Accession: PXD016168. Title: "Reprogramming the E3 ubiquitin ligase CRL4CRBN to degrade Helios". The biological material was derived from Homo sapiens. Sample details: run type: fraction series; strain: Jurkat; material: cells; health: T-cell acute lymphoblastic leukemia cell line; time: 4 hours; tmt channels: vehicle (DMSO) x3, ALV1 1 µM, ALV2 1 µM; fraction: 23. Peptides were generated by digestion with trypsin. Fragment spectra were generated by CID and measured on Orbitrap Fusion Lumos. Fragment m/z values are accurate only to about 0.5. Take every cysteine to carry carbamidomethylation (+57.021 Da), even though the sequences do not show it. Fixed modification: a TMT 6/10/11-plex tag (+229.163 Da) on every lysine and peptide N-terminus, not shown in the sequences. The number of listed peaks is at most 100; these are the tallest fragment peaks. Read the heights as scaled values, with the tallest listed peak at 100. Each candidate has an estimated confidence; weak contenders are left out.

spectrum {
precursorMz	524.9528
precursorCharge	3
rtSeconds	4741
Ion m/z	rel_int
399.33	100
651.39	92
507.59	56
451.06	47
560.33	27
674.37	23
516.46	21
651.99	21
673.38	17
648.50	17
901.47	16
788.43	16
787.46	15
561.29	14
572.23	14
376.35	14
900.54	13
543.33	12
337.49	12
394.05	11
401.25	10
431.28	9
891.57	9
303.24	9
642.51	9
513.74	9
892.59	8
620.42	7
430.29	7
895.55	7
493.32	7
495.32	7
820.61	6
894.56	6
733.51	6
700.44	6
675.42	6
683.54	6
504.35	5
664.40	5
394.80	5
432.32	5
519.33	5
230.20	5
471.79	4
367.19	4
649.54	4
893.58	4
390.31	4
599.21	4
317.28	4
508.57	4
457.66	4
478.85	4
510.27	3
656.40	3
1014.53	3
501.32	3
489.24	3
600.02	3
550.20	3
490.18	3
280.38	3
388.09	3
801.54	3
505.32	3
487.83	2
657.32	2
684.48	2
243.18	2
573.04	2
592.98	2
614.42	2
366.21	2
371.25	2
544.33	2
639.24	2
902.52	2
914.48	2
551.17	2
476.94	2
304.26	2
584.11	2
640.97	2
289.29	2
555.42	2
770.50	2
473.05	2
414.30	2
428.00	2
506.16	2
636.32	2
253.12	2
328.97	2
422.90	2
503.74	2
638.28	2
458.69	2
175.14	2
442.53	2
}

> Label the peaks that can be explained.
| m/z | ion |
|---|---|
| 303.24 | y2 |
| 431.28 | y3 |
| 560.33 | y4 |
| 673.38 | y5 |
| 337.49 | y5++ |
| 1014.53 | y8 |
| 674.37 | b4 |
| 787.46 | b5 |
| 900.54 | b6 |
| 451.06 | b6++ |
| 572.23 | b8++ |
| 394.05 | y6++ or b5++ |
| 507.59 | b7++ or y8++ |
| 543.33 | y9++ or y4-NH3 |
| 675.42 | b4 isotope |

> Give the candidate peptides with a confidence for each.
EEADLLLEQQR 99%

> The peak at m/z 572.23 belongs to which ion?
It is b8++ at m/z 572.23: the first 8 residues (EEADLLLE), charge 2+.